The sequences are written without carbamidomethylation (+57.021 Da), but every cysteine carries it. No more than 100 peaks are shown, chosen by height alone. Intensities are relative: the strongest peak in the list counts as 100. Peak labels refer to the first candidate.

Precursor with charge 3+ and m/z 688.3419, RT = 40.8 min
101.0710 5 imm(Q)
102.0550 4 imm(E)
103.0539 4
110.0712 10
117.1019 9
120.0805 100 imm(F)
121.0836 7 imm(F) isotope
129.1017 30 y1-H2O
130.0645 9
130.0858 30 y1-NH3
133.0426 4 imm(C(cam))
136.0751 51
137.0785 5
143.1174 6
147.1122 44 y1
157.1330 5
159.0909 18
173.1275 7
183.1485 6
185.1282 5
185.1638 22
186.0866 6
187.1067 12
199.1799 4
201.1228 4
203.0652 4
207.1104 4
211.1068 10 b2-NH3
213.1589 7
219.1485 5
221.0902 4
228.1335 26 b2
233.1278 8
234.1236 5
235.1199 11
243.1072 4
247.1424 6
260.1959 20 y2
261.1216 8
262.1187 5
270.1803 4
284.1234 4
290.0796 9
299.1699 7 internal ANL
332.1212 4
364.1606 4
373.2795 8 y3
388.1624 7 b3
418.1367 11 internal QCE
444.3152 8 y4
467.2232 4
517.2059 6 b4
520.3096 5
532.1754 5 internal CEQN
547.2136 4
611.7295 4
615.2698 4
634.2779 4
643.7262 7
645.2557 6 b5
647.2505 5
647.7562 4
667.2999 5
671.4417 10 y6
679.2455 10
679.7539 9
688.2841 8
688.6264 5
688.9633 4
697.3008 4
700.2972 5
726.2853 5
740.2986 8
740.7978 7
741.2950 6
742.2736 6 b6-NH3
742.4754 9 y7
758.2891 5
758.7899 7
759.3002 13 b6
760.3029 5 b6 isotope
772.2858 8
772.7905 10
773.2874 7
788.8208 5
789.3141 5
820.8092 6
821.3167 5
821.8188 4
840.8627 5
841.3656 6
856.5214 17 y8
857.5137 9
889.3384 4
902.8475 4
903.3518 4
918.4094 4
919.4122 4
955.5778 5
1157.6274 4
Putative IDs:
  VQCEQNFSDVNANLALLK, 0.99
Modified residues: only the fixed ones | Formula: C88H143N25O30S | Calculated mass: 2062.0153 Da | Precursor error: -5.6 ppm | Backbone bonds with an ion: 12 of 17 | Protein: PCI domain-containing protein (DASC09_000900, A0AAV5QEC5) | Protein positions: 40-57

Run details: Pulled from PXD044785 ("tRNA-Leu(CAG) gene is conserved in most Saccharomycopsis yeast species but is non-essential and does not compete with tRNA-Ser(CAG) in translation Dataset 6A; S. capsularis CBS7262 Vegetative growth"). Derived from Saccharomycopsis capsularis. Sample details: strain: CBS7262; material: cells; time: vegetative growth, 3 days; medium: YPD agar. The protease here was trypsin. Acquisition: HCD on Q Exactive.